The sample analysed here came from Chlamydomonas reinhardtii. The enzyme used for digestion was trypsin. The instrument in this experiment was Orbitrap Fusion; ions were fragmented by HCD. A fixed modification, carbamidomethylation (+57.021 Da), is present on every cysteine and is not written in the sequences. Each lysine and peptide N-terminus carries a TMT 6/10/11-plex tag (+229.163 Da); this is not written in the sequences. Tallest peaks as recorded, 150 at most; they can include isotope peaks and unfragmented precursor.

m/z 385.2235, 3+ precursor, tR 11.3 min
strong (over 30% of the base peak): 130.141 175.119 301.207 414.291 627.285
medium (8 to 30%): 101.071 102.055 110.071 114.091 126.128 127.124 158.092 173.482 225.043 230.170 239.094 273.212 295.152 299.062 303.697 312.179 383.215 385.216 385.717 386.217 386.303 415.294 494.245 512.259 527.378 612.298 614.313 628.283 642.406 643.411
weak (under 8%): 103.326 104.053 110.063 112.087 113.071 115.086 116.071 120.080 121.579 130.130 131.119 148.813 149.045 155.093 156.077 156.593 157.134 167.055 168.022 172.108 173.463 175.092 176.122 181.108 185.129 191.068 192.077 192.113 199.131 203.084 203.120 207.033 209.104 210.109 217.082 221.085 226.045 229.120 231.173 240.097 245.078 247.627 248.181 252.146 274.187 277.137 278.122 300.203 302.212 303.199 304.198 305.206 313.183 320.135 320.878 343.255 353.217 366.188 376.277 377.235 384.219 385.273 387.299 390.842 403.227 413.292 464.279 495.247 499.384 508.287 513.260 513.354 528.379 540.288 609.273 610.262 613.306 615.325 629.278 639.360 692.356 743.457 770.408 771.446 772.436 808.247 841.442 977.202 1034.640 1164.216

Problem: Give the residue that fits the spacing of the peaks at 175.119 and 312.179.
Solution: Delta = 137.060; match: histidine (H) (residue mass 137.059).

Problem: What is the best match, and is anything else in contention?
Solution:
#1 ALIDEAHR - 0.99

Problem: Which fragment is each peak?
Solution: imm E 102.055 | imm H 110.071 | imm R-NH3 112.087 | tag reporter 126.128 | tag reporter 127.124 | tag reporter 130.130 | tag reporter 130.141 | y2^2 156.593 | y1-NH3 158.092 | y1 175.119 | y1+i 176.122 | int AH-CO 181.108 | y3^2 192.113 | int AH 209.104 | int DE-CO 217.082 | int ID 229.120 | cleaved tag 230.170 | cleaved tag+i 231.173 | int DE 245.078 | y4-H2O^2 247.627 | a1 273.212 | y2-NH3 295.152 | b1 301.207 | b1+i 302.212 | y2 312.179 | y2+i 313.183 | y3-NH3 366.188 | y3 383.215 | y3+i 384.219 | b2 414.291 | b2+i 415.294 | y4-H2O 494.245 | y4-H2O+i 495.247 | a3 499.384 | y4 512.259 | y4+i 513.260 | b3 527.378 | b3+i 528.379 | y5-H2O 609.273 | y5-NH3 610.262 | y5 627.285 | y5+i 628.283 | b4 642.406 | b4+i 643.411 | b5 771.446